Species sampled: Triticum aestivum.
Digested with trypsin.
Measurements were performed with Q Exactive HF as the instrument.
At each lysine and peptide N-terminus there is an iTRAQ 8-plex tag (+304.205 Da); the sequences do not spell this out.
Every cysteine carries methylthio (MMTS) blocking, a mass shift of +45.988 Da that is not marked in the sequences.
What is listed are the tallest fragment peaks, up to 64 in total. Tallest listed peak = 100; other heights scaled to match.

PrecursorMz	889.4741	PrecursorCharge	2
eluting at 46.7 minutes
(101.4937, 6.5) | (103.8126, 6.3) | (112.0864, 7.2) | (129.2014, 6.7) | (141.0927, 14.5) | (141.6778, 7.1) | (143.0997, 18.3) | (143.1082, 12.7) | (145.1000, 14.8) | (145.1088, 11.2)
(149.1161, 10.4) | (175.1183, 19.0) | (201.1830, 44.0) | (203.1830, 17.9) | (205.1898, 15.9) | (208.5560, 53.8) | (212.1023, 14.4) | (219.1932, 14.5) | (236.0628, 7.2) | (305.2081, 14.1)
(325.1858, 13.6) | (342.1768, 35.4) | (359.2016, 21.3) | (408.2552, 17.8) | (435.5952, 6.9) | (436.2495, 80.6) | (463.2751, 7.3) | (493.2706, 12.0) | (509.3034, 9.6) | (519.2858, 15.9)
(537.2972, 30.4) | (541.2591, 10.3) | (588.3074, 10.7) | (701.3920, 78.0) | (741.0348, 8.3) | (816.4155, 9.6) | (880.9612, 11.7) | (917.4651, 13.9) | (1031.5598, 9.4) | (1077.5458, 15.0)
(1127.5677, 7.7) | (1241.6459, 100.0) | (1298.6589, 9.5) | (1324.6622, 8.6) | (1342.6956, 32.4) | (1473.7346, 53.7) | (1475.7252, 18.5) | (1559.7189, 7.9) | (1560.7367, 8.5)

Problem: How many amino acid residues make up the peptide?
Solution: Length: 13 residues.

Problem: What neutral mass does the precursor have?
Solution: Mass (neutral) 1776.934 Da, computed as (m/z − 1.00728) × 2.

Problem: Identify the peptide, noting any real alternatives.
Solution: MTPNITDITQPSR (0.99)

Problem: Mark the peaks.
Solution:
mz,ion
112.09,R-NH3 immonium
175.12,y1
212.10,internal-PN
325.19,internal-PNI
342.18,y3-NH3
359.20,y3
408.26,a1
436.25,b1
509.30,a2
519.29,b2-H2O
537.30,b2
541.26,internal-PNITD
588.31,y5
701.39,y6
816.42,y7
880.96,precursor-NH3++
917.47,y8
1077.55,b7
1127.57,y10-NH3
1241.65,y11
1324.66,y12-H2O
1342.70,y12